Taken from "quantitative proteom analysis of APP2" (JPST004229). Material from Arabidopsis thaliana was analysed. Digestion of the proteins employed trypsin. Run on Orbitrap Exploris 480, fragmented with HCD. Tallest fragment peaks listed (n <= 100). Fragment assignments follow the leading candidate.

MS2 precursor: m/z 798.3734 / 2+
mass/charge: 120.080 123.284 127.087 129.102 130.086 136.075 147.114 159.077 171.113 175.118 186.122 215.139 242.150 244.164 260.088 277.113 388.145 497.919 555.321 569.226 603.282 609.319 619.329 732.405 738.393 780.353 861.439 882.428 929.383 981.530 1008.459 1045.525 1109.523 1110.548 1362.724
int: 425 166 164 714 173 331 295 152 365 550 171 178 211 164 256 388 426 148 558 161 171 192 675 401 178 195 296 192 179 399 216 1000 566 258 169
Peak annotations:
1045.525	y(9)-CH4SO
619.329	y(5)
1109.523	y(9)
555.321	y(5)-CH4SO
175.118	y(1)
388.145	b(4)
732.405	y(6)
861.439	y(7)
260.088	b(3)
Putative peptide: SGDQVTM[Oxidation]ELPM[Oxidation]SIR (0.99)
Modifications: oxidation on M7 and oxidation on M11; Chemical formula: C64H110N18O25S2; Monoisotopic mass: 1594.7331 Da; Precursor mass error: -0.5 ppm; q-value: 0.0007; Precursor neutral mass: 1594.732 Da